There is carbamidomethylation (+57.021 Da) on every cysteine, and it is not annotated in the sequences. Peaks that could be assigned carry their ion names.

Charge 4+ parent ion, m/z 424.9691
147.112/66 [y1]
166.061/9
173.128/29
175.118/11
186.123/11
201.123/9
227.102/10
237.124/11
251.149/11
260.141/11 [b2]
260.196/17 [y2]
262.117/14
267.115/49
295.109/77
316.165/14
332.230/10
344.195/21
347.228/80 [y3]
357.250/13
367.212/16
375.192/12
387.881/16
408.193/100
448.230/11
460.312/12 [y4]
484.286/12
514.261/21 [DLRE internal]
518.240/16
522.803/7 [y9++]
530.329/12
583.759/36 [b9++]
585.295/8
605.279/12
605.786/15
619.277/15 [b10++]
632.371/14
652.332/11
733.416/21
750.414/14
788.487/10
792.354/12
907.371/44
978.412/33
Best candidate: MKDYDLREDAISIK (99%)
Molecular formula: C73H121N19O25S
Matched intensity: 28%
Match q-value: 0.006
Taxon: Mus musculus
Stretches of unproven order: M1-K2, D3-D5, L6-D9

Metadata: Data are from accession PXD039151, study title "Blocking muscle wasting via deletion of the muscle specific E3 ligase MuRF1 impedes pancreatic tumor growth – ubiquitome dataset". Sample species: Mus musculus. Sample details: material: tibialis anterior muscle (pooled); extract: diGly (K-ε-GG) ubiquitin remnant peptide enrichment. The proteins were cleaved with trypsin. Mass spectrometer: Orbitrap Fusion Lumos. Fragmentation method: HCD.